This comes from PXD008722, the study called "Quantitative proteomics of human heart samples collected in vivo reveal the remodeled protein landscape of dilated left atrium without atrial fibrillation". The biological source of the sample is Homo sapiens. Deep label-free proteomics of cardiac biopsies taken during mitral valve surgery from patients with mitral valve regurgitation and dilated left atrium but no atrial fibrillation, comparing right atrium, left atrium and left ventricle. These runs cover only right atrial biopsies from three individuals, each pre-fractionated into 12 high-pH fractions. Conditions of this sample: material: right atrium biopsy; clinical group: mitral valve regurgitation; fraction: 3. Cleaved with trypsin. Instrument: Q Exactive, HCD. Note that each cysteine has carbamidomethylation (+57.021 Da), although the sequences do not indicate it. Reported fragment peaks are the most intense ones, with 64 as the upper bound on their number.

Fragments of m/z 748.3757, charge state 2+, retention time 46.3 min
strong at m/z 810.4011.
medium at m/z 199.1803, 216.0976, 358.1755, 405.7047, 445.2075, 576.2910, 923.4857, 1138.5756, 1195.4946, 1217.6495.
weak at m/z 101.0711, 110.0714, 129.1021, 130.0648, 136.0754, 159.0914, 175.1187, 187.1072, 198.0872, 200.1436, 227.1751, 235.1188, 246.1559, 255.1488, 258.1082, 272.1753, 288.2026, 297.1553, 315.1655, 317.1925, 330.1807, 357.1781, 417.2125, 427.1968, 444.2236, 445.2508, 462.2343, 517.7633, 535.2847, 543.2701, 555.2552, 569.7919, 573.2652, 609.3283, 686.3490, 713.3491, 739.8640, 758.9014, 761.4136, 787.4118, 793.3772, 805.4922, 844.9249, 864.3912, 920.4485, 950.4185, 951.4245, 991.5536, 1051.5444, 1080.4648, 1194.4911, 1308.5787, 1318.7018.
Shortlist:
#1 [Gln->pyro-Glu]-QFVSQLPHMQAAR | near certain, 99%
PTMs: cyclisation to pyroglutamate on the N-terminus
Matched intensity: 71%
Bonds covered: 10 of 12
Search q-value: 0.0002
From protein: Vacuolar protein sorting-associated protein 33A (VPS33A, Q96AX1)
Location: 336-348
Taxon: Homo sapiens
Observed mass: 1494.737 Da
Identified fragments: {"y1": 175.1187, "y2": 246.1559, "y3": 317.1925, "y4": 445.2508, "y5": 576.2910, "y6": 713.3491, "y6++": 357.1781, "y7": 810.4011, "y7++": 405.7047, "y8": 923.4857, "y9": 1051.5444, "y10": 1138.5756, "y10++": 569.7919, "b3": 358.1755, "b4": 445.2075, "b5": 573.2652, "b6": 686.3490, "y7-NH3": 793.3772, "y9-NH3++": 517.7633, "b4-H2O": 427.1968, "b5-H2O": 555.2552, "a3": 330.1807, "a4": 417.2125, "prec-NH3++": 739.8640, "int(VS)": 187.1072, "int(SQ-H2O)": 198.0872, "int(SQ)": 216.0976, "int(PH)": 235.1188, "int(VSQ-H2O)": 297.1553, "int(VSQ)": 315.1655, "int(FVSQ)": 462.2343, "imm(Q)": 101.0711, "imm(H)": 110.0714}